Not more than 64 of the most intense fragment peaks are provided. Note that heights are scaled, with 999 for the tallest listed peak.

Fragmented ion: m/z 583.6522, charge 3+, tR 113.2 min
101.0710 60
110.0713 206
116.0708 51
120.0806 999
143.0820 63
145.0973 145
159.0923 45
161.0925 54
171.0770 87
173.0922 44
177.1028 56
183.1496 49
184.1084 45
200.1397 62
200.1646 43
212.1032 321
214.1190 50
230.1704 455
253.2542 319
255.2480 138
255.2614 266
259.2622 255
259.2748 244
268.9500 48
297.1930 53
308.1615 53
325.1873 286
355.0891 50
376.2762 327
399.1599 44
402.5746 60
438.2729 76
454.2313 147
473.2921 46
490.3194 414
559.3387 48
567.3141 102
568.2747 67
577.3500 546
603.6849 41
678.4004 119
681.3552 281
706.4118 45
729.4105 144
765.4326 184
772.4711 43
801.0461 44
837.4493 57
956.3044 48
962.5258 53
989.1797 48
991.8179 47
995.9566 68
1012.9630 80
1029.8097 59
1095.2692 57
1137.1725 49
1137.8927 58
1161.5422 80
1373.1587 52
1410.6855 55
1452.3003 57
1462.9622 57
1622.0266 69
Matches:
1) IPNIENVGFSTSNK(+229.16)	0.99
Molecular formula: C74[13C]4H126N19[15N]O25; Monoisotopic mass: 1747.9308 Da; Precursor error: +2.3 ppm; Explained intensity: 57%; Bond coverage: 10 of 13; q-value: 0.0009; Source protein: VWFD domain-containing protein (MGAL_10B075027, A0A8B6DL53)
Assignments: Imm-F (120.08) | y3 (577.35) | tag ion (230.17) | y2 (490.32) | y1 (376.28) | internal PN (212.10) | b3 (325.19) | b6 (681.36) | y5 (765.43) | internal PNIE (454.23) | y4 (678.40) | b5 (567.31) | b4 (438.27) | internal PNIEN (568.27) | b8 (837.45) | b3-NH3 (308.16) | a3 (297.19) | internal NV (214.12) | a2 (183.15) | y3-H2O (559.34) | y2-NH3 (473.29) | internal PN-CO (184.11)

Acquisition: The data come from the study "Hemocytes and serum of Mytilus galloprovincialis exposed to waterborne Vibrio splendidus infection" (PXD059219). Biological source: Mytilus galloprovincialis. The protein sample was treated with trypsin for digestion. The data come from LTQ Orbitrap Elite.